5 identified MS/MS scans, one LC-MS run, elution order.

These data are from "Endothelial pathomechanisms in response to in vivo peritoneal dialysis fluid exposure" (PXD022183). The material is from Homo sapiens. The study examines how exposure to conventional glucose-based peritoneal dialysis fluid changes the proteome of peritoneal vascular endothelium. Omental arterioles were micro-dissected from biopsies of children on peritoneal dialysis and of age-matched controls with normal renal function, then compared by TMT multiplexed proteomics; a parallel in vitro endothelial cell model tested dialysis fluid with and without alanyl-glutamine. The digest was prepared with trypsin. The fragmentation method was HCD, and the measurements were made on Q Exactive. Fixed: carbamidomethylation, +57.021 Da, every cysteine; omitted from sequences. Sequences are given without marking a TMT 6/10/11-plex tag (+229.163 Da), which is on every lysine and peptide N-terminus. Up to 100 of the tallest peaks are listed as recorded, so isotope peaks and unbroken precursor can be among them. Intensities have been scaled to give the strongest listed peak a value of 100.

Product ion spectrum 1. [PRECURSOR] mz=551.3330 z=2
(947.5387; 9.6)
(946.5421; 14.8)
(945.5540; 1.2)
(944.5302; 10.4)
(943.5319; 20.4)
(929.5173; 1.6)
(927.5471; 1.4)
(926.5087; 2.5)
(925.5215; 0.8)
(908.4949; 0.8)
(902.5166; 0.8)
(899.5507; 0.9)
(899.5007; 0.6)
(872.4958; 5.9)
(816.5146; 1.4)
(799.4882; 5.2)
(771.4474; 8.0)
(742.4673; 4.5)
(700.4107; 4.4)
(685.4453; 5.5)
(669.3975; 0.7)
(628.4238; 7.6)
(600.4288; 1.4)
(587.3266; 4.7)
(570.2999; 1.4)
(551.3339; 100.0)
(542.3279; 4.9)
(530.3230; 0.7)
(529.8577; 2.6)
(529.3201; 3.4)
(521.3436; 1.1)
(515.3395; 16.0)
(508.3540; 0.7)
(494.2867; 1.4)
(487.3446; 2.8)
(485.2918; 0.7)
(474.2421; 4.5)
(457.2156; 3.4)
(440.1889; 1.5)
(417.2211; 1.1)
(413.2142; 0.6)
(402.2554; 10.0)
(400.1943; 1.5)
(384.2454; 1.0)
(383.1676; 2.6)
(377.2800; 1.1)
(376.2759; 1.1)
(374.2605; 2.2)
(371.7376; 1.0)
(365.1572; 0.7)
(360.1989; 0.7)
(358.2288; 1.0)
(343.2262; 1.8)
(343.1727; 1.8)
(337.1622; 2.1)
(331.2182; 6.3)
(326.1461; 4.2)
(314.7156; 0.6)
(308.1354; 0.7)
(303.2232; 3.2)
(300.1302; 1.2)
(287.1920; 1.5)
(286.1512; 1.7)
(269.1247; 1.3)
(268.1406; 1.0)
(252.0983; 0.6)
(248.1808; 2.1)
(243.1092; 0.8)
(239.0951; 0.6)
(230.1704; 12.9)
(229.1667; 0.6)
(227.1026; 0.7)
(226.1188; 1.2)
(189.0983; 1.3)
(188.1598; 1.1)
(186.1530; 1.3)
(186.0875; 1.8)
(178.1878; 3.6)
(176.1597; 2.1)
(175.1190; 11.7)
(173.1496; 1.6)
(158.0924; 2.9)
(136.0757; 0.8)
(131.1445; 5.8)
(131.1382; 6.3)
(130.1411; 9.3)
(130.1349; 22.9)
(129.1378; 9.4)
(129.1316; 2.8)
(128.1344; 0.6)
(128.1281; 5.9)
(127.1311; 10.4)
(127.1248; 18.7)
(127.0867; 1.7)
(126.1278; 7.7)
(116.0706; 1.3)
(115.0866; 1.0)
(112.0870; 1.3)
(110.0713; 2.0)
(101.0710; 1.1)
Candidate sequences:
#1 TALLGGGQR (very high, 99%)
Calculated monoisotopic mass: 1100.6505 Da
Error: +0.9 ppm
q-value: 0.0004
Protein: Propionyl-CoA carboxylase beta chain, mitochondrial (PCCB, P05166)
Neutral mass: 1100.651 Da
Order not fixed by the main ion series: none
Fragment assignments: 175.1190 is y1; 360.1989 is y3; 417.2211 is y4; 474.2421 is y5; 587.3266 is y6; 700.4107 is y7; 771.4474 is y8; 331.2182 is b1; 402.2554 is b2; 515.3395 is b3; 628.4238 is b4; 685.4453 is b5; 742.4673 is b6; 799.4882 is b7; 927.5471 is b8; 158.0924 is y1-NH3; 286.1512 is y2-NH3; 343.1727 is y3-NH3; 400.1943 is y4-NH3; 457.2156 is y5-NH3; 570.2999 is y6-NH3; 384.2454 is b2-H2O; 303.2232 is a1; 374.2605 is a2; 487.3446 is a3; 600.4288 is a4; 899.5507 is a8; 542.3279 is precursor-H2O²⁺; 551.3339 is precursor²⁺; 186.0875 is internal-GQ; 243.1092 is internal-GGQ; 300.1302 is internal-GGGQ; 101.0710 is imm. Q; 112.0870 is imm. R-NH3; 230.1704 is whole tag; 126.1278 is reporter ion; 127.1248 is reporter ion; 127.1311 is reporter ion; 128.1281 is reporter ion; 128.1344 is reporter ion; 129.1316 is reporter ion; 129.1378 is reporter ion; 130.1349 is reporter ion; 130.1411 is reporter ion; 131.1382 is reporter ion; 131.1445 is reporter ion

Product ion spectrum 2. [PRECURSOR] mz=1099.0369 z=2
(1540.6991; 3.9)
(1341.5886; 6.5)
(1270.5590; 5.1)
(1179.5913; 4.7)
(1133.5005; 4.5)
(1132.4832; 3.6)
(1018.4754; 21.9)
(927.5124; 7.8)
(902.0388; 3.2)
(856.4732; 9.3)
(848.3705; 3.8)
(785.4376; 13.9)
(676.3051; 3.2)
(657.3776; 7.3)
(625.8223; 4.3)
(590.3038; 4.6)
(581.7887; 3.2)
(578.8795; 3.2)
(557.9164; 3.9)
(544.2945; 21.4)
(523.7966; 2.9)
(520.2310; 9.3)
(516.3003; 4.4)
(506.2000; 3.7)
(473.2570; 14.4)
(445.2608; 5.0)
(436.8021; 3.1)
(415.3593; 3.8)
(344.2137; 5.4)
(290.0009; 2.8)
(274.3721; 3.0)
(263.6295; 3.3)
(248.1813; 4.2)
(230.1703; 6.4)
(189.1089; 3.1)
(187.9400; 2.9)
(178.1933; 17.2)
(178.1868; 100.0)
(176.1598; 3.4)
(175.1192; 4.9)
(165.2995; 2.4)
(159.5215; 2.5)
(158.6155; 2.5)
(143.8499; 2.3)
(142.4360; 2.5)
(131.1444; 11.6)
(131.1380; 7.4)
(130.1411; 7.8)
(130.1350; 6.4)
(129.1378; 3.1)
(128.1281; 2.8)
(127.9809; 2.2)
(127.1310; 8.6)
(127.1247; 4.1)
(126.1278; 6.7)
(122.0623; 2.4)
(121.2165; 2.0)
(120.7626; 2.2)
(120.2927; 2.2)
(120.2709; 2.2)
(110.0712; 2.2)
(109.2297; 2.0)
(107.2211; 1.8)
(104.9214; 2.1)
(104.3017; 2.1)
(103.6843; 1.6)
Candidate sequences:
#1 NEAIQAAHDAVAQEGQCR (very high, 99%)
Calculated monoisotopic mass: 2196.0545 Da
Error: +2.2 ppm
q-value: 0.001
Protein: Ubiquitin carboxyl-terminal hydrolase isozyme L1 (UCHL1, P09936)
Neutral mass: 2196.059 Da
Order not fixed by the main ion series: A12-E14, G15-C17
Fragment assignments: 175.1192 is y1; 520.2310 is y4; 848.3705 is y7; 1018.4754 is y9; 1133.5005 is y10; 1270.5590 is y11; 1341.5886 is y12; 1540.6991 is y14; 344.2137 is b1; 473.2570 is b2; 544.2945 is b3; 657.3776 is b4; 785.4376 is b5; 856.4732 is b6; 927.5124 is b7; 1179.5913 is b9; 590.3038 is b9²⁺; 625.8223 is b10²⁺; 581.7887 is b9-NH3²⁺; 445.2608 is a2; 516.3003 is a3; 110.0712 is imm. H; 230.1703 is whole tag; 126.1278 is reporter ion; 127.1247 is reporter ion; 127.1310 is reporter ion; 128.1281 is reporter ion; 129.1378 is reporter ion; 130.1350 is reporter ion; 130.1411 is reporter ion; 131.1380 is reporter ion; 131.1444 is reporter ion

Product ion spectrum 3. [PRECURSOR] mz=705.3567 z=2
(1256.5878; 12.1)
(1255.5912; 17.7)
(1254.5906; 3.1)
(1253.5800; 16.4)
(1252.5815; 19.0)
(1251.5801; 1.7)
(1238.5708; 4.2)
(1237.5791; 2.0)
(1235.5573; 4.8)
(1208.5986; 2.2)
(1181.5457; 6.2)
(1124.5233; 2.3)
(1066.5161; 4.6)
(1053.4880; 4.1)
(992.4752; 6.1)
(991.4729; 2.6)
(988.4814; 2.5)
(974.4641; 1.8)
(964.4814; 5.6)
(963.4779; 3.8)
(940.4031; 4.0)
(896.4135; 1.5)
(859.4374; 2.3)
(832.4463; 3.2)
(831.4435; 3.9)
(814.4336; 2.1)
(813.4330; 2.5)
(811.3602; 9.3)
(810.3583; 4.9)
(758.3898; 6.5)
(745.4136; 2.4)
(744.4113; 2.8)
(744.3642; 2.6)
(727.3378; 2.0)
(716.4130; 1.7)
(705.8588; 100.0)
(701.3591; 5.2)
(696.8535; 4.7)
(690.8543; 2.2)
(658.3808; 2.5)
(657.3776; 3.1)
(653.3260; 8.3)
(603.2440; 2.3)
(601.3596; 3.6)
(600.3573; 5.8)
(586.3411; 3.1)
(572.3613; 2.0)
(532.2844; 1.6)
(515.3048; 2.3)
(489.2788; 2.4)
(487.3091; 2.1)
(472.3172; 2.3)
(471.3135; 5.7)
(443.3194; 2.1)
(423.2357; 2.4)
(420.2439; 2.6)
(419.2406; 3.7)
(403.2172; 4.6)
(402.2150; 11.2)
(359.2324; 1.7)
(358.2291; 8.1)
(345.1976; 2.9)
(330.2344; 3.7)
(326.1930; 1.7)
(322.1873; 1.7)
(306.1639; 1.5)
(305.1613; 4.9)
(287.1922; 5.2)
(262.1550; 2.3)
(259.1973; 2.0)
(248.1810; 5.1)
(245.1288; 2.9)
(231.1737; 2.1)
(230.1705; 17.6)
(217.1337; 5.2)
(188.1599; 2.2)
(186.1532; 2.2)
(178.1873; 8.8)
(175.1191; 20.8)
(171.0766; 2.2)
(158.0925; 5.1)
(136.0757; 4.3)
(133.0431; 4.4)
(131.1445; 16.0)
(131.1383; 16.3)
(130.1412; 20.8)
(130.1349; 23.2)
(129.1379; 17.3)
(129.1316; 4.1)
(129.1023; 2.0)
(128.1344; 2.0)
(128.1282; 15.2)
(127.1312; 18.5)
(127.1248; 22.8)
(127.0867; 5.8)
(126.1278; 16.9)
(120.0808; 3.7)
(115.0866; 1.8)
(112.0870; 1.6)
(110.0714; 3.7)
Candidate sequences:
#1 GALEGSSCPFR (very high, 99%)
Calculated monoisotopic mass: 1408.6972 Da
Error: +1.2 ppm
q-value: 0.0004
Protein: Heme oxygenase 2 (HMOX2, P30519)
Neutral mass: 1408.699 Da
Order not fixed by the main ion series: none
Fragment assignments: 175.1191 is y1; 322.1873 is y2; 419.2406 is y3; 810.3583 is y7; 287.1922 is b1; 358.2291 is b2; 471.3135 is b3; 600.3573 is b4; 657.3776 is b5; 744.4113 is b6; 831.4435 is b7; 991.4729 is b8; 158.0925 is y1-NH3; 305.1613 is y2-NH3; 402.2150 is y3-NH3; 813.4330 is b7-H2O; 259.1973 is a1; 330.2344 is a2; 443.3194 is a3; 572.3613 is a4; 716.4130 is a6; 963.4779 is a8; 112.0870 is imm. R-NH3; 120.0808 is imm. F; 133.0431 is imm. C(cam); 230.1705 is whole tag; 126.1278 is reporter ion; 127.1248 is reporter ion; 127.1312 is reporter ion; 128.1282 is reporter ion; 128.1344 is reporter ion; 129.1316 is reporter ion; 129.1379 is reporter ion; 130.1349 is reporter ion; 130.1412 is reporter ion; 131.1383 is reporter ion; 131.1445 is reporter ion; 231.1737 is whole tag isotope; 306.1639 is y2-NH3 isotope; 359.2324 is b2 isotope; 403.2172 is y3-NH3 isotope; 472.3172 is b3 isotope; 601.3596 is b4 isotope; 658.3808 is b5 isotope; 745.4136 is b6 isotope; 814.4336 is b7-H2O isotope; 832.4463 is b7 isotope

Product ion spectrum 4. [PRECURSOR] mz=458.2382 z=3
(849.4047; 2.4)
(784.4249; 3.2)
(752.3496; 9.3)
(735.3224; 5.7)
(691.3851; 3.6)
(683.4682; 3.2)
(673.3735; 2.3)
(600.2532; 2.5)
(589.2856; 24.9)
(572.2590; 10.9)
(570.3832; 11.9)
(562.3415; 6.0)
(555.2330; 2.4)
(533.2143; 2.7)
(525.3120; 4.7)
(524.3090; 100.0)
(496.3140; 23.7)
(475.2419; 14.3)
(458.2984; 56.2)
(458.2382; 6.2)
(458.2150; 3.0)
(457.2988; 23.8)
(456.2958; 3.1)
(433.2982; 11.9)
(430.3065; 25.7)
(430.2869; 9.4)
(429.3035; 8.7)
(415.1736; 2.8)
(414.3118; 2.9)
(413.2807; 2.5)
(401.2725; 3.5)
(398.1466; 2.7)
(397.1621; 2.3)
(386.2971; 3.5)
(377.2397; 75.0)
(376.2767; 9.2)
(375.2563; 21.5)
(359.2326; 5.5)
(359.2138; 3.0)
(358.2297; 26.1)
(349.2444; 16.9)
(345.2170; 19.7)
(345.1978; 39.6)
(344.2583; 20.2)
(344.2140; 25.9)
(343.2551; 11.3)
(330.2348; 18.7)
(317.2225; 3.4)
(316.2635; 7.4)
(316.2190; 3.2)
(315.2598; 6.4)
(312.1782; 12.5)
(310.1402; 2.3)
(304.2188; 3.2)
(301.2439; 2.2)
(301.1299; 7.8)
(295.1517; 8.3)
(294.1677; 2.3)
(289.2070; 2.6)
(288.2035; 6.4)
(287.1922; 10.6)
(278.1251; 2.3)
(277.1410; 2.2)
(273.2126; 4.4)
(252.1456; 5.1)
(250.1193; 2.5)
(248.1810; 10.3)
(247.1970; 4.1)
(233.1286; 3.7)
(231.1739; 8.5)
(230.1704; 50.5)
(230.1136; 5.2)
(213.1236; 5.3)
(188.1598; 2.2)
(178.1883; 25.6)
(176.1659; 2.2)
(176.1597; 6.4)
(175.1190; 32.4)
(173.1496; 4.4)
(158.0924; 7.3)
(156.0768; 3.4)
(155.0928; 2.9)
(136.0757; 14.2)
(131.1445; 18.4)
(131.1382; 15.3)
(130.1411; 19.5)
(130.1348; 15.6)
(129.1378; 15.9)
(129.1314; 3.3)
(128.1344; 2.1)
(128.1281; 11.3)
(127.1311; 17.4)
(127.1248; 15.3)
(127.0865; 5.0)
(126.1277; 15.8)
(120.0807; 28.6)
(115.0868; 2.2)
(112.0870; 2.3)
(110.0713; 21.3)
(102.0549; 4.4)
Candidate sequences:
#1 FFPYNYHR (very high, 99%)
Calculated monoisotopic mass: 1371.6927 Da
Error: +0.1 ppm
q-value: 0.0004
Protein: PDZ domain-containing protein 11 (PDZD11, Q5EBL8)
Neutral mass: 1371.693 Da
Order not fixed by the main ion series: none
Fragment assignments: 175.1190 is y1; 312.1782 is y2; 475.2419 is y3; 589.2856 is y4; 752.3496 is y5; 849.4047 is y6; 377.2397 is b1; 524.3090 is b2; 784.4249 is b4; 158.0924 is y1-NH3; 294.1677 is y2-H2O; 295.1517 is y2-NH3; 572.2590 is y4-NH3; 735.3224 is y5-NH3; 349.2444 is a1; 496.3140 is a2; 458.2382 is precursor³⁺; 301.1299 is internal-YH; 415.1736 is internal-NYH; 110.0713 is imm. H; 112.0870 is imm. R-NH3; 120.0807 is imm. F; 136.0757 is imm. Y; 230.1704 is whole tag; 126.1277 is reporter ion; 127.1248 is reporter ion; 127.1311 is reporter ion; 128.1281 is reporter ion; 128.1344 is reporter ion; 129.1314 is reporter ion; 129.1378 is reporter ion; 130.1348 is reporter ion; 130.1411 is reporter ion; 131.1382 is reporter ion; 131.1445 is reporter ion; 231.1739 is whole tag isotope; 525.3120 is b2 isotope

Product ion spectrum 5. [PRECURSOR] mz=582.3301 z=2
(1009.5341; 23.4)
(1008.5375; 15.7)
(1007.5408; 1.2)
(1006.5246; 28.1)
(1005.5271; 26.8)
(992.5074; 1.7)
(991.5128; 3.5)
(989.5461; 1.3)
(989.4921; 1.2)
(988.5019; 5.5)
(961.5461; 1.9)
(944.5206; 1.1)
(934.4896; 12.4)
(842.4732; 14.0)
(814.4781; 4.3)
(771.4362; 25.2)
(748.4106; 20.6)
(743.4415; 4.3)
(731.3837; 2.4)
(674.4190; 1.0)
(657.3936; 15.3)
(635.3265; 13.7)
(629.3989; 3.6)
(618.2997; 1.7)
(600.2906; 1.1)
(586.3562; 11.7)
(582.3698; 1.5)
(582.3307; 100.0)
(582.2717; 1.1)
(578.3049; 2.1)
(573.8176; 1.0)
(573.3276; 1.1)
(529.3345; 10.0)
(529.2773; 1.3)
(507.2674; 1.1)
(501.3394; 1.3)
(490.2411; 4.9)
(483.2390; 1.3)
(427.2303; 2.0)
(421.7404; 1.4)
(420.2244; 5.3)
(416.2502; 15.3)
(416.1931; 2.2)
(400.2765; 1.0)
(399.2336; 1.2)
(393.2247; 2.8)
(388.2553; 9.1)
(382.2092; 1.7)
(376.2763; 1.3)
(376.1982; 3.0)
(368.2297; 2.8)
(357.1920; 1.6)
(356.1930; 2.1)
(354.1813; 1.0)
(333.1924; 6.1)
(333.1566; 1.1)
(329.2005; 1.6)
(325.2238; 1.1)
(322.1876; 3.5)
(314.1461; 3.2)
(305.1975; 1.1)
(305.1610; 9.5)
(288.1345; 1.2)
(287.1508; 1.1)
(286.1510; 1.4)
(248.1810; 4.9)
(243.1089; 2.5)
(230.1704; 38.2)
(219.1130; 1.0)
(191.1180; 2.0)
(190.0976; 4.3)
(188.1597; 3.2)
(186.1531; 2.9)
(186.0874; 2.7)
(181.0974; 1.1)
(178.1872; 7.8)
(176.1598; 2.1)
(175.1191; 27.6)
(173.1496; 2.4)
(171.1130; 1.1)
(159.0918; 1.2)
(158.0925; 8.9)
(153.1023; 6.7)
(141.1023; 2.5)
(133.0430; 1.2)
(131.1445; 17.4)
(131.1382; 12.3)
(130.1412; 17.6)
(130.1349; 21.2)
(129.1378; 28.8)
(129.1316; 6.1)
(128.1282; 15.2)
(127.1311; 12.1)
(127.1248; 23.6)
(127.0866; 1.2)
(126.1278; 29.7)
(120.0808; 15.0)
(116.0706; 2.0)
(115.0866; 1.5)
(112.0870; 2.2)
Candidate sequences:
#1 WLGANAFR (very high, 99%)
Calculated monoisotopic mass: 1162.6450 Da
Error: +0.5 ppm
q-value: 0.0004
Protein: Beta-glucuronidase (GUSB, P08236)
Neutral mass: 1162.646 Da
Order not fixed by the main ion series: none
Fragment assignments: 175.1191 is y1; 322.1876 is y2; 393.2247 is y3; 507.2674 is y4; 578.3049 is y5; 635.3265 is y6; 748.4106 is y7; 416.2502 is b1; 529.3345 is b2; 586.3562 is b3; 657.3936 is b4; 771.4362 is b5; 842.4732 is b6; 989.5461 is b7; 158.0925 is y1-NH3; 305.1610 is y2-NH3; 376.1982 is y3-NH3; 490.2411 is y4-NH3; 618.2997 is y6-NH3; 731.3837 is y7-NH3; 388.2553 is a1; 501.3394 is a2; 629.3989 is a4; 743.4415 is a5; 814.4781 is a6; 961.5461 is a7; 573.3276 is precursor-H2O²⁺; 573.8176 is precursor-NH3²⁺; 582.3307 is precursor²⁺; 171.1130 is internal-LG; 186.0874 is internal-AN; 191.1180 is internal-AF-CO; 219.1130 is internal-AF; 243.1089 is internal-GAN; 314.1461 is internal-GANA; 333.1566 is internal-NAF; 356.1930 is internal-LGAN; 112.0870 is imm. R-NH3; 120.0808 is imm. F; 159.0918 is imm. W; 230.1704 is whole tag; 126.1278 is reporter ion; 127.1248 is reporter ion; 127.1311 is reporter ion; 128.1282 is reporter ion; 129.1316 is reporter ion; 129.1378 is reporter ion; 130.1349 is reporter ion; 130.1412 is reporter ion; 131.1382 is reporter ion; 131.1445 is reporter ion